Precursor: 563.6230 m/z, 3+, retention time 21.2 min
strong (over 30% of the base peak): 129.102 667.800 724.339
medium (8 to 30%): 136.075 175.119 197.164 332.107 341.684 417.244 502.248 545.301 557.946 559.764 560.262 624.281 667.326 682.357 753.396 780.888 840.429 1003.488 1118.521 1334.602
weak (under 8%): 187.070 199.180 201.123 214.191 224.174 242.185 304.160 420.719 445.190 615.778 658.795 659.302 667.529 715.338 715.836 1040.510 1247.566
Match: KILSEDYSAHQIER - 0.99
Chemical formula: C73H117N21O25; Monoisotopic mass: 1687.8529 Da; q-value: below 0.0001; Species: Caenorhabditis elegans; Precursor neutral mass: 1687.847 Da; Residues the ladder does not order: none
Ion assignments: Y immonium (136.075), y1 (175.119), internal-LS (201.123), a2 (214.191), b2-H2O (224.174), b2 (242.185), y2 (304.160), internal-SED (332.107), y5^2 (341.684), y3 (417.244), y7^2 (420.719), internal-LSED (445.190), y8^2 (502.248), y4 (545.301), precursor-NH3^3 (557.946), y9^2 (559.764), y9^2 13C (560.262), y10-NH3^2 (615.778), y10^2 (624.281), y11-H2O^2 (658.795), y11-H2O^2 13C (659.302), y11^2 (667.800), y5 (682.357), y12-H2O^2 (715.338), y12-NH3^2 (715.836), y12^2 (724.339), y6 (753.396), y13^2 (780.888), y7 (840.429), y8 (1003.488), y9 (1118.521), y10 (1247.566), y11 (1334.602)

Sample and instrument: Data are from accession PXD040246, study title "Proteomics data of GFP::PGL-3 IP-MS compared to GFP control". In terms of species, the sample is from Caenorhabditis elegans. Sample details: material: embryos; treatment: heat stress (26 °C); extract: GFP-Trap immunoprecipitation. Enzyme: trypsin. Acquisition details: instrument Orbitrap Exploris 480, fragmentation HCD.